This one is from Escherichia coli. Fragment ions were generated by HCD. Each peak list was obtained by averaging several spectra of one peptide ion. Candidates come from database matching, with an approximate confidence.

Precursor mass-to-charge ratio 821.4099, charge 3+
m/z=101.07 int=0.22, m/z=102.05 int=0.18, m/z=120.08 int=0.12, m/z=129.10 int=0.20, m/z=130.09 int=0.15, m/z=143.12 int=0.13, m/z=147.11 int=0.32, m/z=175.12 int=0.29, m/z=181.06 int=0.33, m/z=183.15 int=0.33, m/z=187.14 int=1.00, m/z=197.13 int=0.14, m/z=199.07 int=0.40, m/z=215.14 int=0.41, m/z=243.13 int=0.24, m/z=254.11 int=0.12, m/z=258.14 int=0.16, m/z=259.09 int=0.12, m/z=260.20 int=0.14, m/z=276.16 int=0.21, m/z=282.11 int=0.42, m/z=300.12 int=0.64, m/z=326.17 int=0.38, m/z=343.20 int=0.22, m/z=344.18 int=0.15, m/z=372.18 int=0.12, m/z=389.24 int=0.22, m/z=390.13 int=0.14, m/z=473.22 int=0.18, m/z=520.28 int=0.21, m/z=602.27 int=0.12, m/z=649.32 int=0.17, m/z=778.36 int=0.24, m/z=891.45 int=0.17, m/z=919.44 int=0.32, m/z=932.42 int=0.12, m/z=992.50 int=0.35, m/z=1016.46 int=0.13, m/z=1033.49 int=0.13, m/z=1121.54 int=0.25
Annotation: 175.12 y1 +R, 919.44 y8, 1033.49 y9 +N, 215.14 b2 +TI, 343.20 b3 +Q, 1016.46 y9-NH3, 197.13 b2-H2O, 326.17 b3-NH3, 187.14 a2, 101.07 Q immonium, 102.05 E immonium, 120.08 F immonium
Proposed peptide: TIQLLEGELPSPINPPSGC[Carbamidomethyl]VFR plus a potassium ion in place of a proton (+37.956 Da), site not determined, probability 60%; alternatively something unlisted, probability 40%